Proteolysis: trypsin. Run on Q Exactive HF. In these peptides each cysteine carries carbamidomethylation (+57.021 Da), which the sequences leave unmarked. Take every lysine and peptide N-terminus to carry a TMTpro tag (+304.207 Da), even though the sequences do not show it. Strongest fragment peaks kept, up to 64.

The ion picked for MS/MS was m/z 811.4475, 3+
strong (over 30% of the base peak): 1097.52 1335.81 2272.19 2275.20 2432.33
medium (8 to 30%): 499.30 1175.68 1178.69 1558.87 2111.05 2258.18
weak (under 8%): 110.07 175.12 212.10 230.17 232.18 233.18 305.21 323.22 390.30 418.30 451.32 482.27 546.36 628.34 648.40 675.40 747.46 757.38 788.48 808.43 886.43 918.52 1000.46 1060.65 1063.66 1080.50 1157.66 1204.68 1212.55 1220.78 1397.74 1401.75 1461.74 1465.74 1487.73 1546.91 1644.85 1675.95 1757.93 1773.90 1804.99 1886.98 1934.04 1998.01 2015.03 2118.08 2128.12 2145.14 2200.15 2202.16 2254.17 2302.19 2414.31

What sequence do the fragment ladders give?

At charge 3+, a precursor m/z of 811.4475 gives a neutral mass of 2431.321 Da.

y series | from C-terminus | start H2O + H+ (19.018):
y1 175.12: +156.10 = R
y ion 499.30: +324.18 = a gap (residues unknown)
y ion 628.34: +129.04 = E
y ion 757.38: +129.04 = E
y ion 886.43: +129.05 = E
y ion 1000.46: +114.03 = N
y ion 1097.52: +97.06 = P
y ion 1212.55: +115.03 = D
y ion 1644.85: +432.30 = K(+304.21)
y ion 1757.93: +113.08 = L/I
y ion 1886.98: +129.05 = E
y ion 2015.03: +128.05 = Q
From the final y ion to the whole peptide (MH+): 417.30 = L/I with the terminal +304.21

Reading from the N-terminal end, the b series starts at a proton (1.007):
b1 418.30: +417.29 = L/I with the terminal +304.21
b2 546.36: +128.06 = Q
b3 675.40: +129.04 = E
b4 788.48: +113.08 = L/I
b5 1220.78: +432.30 = K(+304.21)
b6 1335.81: +115.03 = D
b8 1546.91: +211.10 = a gap, perhaps N + P
b9 1675.95: +129.04 = E
b10 1804.99: +129.04 = E
b11 1934.04: +129.05 = E
b13 2145.14: +211.10 = a gap, perhaps N + P
Last b ion to MH+ minus water: 269.18 = a gap, perhaps L/I + R

Between the cleavages of b 2145.14 and y 175.12, by the precursor mass: 113.08 = L/I

Result: LQELKDPNEEE[gap 211.10]LR, incomplete where a mass is shown. L stands for leucine or isoleucine, which have the same mass.

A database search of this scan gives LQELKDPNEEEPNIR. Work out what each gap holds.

PN accounts for the 211.10 gap (calc. 211.096).
The peptide's calculated mass is 2431.320 Da.

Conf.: 99%
Peaks accounted for: {"y1": 175.12, "y4": 499.30, "y5": 628.34, "y6": 757.38, "y7": 886.43, "y8": 1000.46, "y9": 1097.52, "y10": 1212.55, "y11": 1644.85, "y12": 1757.93, "y13": 1886.98, "y14": 2015.03, "b1": 418.30, "b2": 546.36, "b3": 675.40, "b4": 788.48, "b5": 1220.78, "b6": 1335.81, "b8": 1546.91, "b9": 1675.95, "b10": 1804.99, "b11": 1934.04, "b13": 2145.14, "y4-NH3": 482.27, "y9-NH3": 1080.50, "y14-NH3": 1998.01, "b13-NH3": 2128.12, "a1": 390.30, "p": 2432.33, "int PN": 212.10, "cleaved tag": 305.21}